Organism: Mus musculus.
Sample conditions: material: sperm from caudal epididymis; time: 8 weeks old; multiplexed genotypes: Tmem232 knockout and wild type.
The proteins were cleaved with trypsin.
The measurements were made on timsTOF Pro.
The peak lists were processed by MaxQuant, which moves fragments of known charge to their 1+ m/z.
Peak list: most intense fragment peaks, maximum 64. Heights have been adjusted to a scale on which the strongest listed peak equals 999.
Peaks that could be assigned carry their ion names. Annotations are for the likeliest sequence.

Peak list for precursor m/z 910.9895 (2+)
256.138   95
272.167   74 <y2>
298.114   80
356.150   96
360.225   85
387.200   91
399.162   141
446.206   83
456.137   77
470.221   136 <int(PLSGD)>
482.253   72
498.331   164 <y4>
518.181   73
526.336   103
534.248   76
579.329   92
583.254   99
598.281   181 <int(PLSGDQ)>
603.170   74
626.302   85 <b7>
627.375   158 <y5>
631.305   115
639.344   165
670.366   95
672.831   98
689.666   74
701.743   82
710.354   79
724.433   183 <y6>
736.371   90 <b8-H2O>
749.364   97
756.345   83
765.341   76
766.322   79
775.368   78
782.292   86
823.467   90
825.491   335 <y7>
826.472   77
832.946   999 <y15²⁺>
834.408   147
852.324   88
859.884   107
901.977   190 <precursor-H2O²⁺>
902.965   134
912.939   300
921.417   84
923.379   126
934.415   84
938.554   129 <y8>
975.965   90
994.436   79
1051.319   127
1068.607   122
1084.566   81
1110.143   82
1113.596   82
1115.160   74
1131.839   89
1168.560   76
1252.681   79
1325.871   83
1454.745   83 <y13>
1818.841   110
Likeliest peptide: GVPLSGDQEITPELLPR - 0.98
PTMs: none; Formula: C80H133N21O27; Theoretical neutral mass: 1819.9680 Da; Share of listed intensity explained: 36%; Cleavages seen: 9 of 16; Species: Mus musculus; Order taken from the database: G1-V2, P3-L4, S5-D7, Q8-E9, P16-R17